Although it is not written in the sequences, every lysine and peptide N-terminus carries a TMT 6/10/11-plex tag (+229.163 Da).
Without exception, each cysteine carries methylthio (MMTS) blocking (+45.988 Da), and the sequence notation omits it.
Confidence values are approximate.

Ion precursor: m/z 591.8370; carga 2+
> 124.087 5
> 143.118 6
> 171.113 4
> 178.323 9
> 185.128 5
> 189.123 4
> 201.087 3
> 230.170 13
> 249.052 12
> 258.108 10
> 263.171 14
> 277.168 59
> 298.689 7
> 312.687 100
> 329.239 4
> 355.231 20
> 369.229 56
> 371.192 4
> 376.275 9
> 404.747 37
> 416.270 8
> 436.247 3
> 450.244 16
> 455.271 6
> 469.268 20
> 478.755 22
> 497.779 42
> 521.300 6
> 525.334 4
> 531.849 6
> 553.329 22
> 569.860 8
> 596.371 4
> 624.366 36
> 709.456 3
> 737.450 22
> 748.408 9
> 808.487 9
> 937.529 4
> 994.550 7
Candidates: {"VSHALAEGLG": 0.99}
Modified residues: only the fixed ones
Molecular formula: C49[13C]4H88N13[15N]O16
Theoretical neutral mass: 1181.6607 Da
Source protein: Triosephosphate isomerase (Tpi1, P17751)
Taxon: Mus musculus
Cleavage: one end was not made by the enzyme
Residues the ladder does not order: L9-G10
Fragment ions:
y(2)	189.123
b(1)	329.239
b(2)	416.270
b(3)	553.329
b(4)	624.366
b(5)	737.450
b(5)++	369.229
b(6)	808.487
b(6)++	404.747
b(7)	937.529
b(7)++	469.268
b(8)	994.550
b(8)++	497.779
y(2)-H2O	171.113
a(3)	525.334
a(4)	596.371
a(5)	709.456
int(AL)	185.128
int(AE)	201.087
int(AEG)	258.108
int(LAEG)	371.192
whole tag	230.170

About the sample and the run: The sample was taken from Mus musculus. Sample details: strain: C57BL/6J; material: quadriceps muscle; extract: TiO2 phosphopeptide enrichment (acetyl-lysine flow-through); sex: female; mixed groups: young, aged, aged + Corylin, pooled reference. Proteolysis: trypsin. Instrument for these spectra: Orbitrap Fusion Lumos.